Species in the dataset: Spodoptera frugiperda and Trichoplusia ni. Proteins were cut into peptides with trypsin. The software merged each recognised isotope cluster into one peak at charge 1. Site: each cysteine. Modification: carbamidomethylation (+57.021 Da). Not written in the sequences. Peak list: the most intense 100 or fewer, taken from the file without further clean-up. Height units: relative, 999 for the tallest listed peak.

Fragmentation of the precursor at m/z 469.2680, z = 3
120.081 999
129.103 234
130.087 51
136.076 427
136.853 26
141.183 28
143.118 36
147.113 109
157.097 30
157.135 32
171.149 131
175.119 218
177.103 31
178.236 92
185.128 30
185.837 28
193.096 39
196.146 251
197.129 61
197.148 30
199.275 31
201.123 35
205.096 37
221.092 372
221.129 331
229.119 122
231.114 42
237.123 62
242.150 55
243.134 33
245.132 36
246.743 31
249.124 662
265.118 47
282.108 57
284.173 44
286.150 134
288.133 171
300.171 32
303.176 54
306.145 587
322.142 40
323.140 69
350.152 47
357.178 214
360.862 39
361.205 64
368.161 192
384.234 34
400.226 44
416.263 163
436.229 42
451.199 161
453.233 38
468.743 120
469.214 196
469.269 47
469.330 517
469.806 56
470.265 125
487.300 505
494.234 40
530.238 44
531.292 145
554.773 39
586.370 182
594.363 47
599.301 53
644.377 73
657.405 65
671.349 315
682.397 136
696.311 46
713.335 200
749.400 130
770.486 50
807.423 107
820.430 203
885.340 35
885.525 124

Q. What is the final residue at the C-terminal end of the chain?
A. R, arginine.

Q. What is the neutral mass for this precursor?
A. That works out to 1404.782 Da: (m/z − 1.00728) × 3.

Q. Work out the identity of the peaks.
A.
487.300,y4
175.119,y1
820.430,b8
586.370,y5
416.263,y3
286.150,y2-NH3
749.400,b7
885.525,y8
657.405,y6
303.176,y2
770.486,y7
469.269,precursor^3+

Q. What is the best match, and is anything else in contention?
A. AALQHDLAVALQR
Est. probability: 99%

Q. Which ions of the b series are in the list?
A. b7 and b8.